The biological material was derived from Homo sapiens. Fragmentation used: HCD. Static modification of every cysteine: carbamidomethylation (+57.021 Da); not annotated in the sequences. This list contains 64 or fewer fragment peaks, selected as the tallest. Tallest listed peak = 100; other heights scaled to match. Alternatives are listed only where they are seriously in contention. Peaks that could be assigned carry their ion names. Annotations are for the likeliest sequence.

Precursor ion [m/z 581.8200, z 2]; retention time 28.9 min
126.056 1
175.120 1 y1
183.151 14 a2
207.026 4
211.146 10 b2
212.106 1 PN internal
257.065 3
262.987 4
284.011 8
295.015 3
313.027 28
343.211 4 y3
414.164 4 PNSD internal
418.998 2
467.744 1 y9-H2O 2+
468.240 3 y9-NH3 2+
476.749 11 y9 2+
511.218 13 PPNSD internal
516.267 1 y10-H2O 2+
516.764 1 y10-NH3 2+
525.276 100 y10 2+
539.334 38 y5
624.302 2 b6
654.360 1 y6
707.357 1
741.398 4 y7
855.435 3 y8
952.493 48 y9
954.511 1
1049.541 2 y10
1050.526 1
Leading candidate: IPPNSDPVPAR
Match confidence: 99%
Runners-up: n/a
Elemental formula: C51H83N15O16
Theoretical neutral mass: 1161.6142 Da
Mass error: +9.6 ppm
Explained intensity: 83%
Bond coverage: 8 of 10
From protein: Calcium-activated chloride channel regulator 2 (CLCA2, Q9UQC9)
Protein positions: 888-898
Organism: Homo sapiens
Order not fixed by the main ion series: P7-V8, P9-A10